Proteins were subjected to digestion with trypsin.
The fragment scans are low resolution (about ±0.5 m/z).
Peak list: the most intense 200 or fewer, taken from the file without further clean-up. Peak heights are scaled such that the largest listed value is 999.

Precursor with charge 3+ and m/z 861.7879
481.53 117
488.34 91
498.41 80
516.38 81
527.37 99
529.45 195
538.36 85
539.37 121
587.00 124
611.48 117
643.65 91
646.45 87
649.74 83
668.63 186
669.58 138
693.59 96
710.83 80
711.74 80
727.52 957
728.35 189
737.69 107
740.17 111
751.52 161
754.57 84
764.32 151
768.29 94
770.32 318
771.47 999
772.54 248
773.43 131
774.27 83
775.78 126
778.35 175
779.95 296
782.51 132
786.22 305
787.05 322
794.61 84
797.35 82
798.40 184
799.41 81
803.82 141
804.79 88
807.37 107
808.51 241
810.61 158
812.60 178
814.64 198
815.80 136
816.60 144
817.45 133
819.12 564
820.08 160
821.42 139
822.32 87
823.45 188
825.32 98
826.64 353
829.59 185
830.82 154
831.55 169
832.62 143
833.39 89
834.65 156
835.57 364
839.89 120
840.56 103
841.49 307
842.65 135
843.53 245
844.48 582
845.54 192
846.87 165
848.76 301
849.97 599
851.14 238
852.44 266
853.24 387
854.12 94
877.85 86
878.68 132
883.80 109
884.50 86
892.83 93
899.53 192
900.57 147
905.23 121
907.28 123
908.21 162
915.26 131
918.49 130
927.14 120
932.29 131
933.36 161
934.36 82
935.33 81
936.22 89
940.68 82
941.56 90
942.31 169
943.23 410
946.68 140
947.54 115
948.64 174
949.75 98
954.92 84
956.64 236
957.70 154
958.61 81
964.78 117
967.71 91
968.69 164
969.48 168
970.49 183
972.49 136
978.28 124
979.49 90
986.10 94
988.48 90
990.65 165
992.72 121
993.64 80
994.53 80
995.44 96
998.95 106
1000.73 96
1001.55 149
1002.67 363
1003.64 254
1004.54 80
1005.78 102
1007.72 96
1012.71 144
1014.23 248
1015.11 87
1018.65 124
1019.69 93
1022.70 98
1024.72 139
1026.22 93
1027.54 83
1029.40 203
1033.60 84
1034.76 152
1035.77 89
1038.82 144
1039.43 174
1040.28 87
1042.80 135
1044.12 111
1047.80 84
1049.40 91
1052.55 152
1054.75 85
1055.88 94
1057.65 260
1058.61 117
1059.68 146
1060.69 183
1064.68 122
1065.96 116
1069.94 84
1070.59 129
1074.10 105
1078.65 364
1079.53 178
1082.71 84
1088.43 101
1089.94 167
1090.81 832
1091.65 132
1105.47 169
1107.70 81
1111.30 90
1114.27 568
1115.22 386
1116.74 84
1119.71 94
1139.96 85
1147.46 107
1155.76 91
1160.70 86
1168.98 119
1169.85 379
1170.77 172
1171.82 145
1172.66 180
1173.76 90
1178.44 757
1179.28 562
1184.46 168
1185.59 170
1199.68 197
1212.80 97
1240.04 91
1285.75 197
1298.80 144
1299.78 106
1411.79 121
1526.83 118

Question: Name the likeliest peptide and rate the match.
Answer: ERLEELAQTEVLDTGKPIWEAR
Assignment confidence: secure
Could also be: none found

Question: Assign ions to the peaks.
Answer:
- b6, 770.32
- y6, 771.47
- y6 isotope, 772.54
- b14^2, 814.64
- y21^3, 819.12
- b7, 841.49
- b7 isotope, 842.65
- y7, 899.53
- y8, 956.64
- y8 isotope, 957.70
- b8, 969.48
- y9, 1057.65
- y9 isotope, 1058.61
- b9, 1070.59
- b20^2, 1169.85
- y10, 1172.66
- y10 isotope, 1173.76
- b10, 1199.68
- y11, 1285.75
- b11, 1298.80
- b11 isotope, 1299.78
- b12, 1411.79
- b13, 1526.83

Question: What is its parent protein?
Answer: Aldehyde dehydrogenase domain-containing protein (A0A8W8MEV5), residues 134 to 155 (not unique: other genes encoding it, 2).

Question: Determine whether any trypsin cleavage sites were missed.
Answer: Yes, 1; the enzyme did not cut after R2.

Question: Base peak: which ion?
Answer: The identity of the m/z 771.47 peak is y6: the last 6 residues (PIWEAR), charge 1+.